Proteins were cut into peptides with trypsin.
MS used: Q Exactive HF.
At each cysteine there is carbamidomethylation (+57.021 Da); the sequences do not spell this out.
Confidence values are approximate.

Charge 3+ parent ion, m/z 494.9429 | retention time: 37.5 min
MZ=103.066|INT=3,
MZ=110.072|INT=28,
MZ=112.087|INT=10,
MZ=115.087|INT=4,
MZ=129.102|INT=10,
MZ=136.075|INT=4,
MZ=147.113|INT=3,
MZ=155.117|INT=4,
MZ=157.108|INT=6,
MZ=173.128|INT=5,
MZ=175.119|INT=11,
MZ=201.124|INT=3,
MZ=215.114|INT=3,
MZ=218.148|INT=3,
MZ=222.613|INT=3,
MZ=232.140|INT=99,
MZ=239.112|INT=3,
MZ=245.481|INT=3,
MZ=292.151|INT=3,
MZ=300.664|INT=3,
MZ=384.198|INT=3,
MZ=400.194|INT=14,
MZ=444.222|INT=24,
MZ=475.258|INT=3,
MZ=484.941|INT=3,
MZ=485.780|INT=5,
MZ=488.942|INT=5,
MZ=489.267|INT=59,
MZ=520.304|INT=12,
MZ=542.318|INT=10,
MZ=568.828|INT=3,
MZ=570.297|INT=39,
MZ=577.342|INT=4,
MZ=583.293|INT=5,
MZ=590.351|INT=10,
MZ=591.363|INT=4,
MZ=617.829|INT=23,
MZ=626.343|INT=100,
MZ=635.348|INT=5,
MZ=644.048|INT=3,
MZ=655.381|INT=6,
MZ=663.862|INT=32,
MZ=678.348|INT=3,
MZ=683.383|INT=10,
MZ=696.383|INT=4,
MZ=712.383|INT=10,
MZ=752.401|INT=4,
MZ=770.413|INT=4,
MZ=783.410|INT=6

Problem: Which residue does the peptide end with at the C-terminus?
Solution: Residue: arginine (R).

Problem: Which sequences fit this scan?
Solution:
1. RGGELGISLRPDGR, probability 99%

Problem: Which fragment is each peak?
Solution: {"R-NH3 immonium": 112.087, "y(1)-H2O": 157.108, "int(IS-CO)": 173.128, "y(1)": 175.119, "int(IS)": 201.124, "y(2)-NH3": 215.114, "y(4)++": 222.613, "y(2)": 232.140, "y(5)-NH3++": 292.151, "y(5)++": 300.664, "b(4)": 400.194, "y(4)": 444.222, "parent-H2O+++": 488.942, "parent-NH3+++": 489.267, "b(10)++": 520.304, "y(10)++": 542.318, "b(11)++": 568.828, "b(6)": 570.297, "y(5)-NH3": 583.293, "b(12)-NH3++": 617.829, "b(12)++": 626.343, "y(12)++": 635.348, "y(13)++": 663.862, "b(7)": 683.383, "y(6)-NH3": 696.383, "b(8)-H2O": 752.401, "b(8)": 770.413, "y(7)-NH3": 783.410}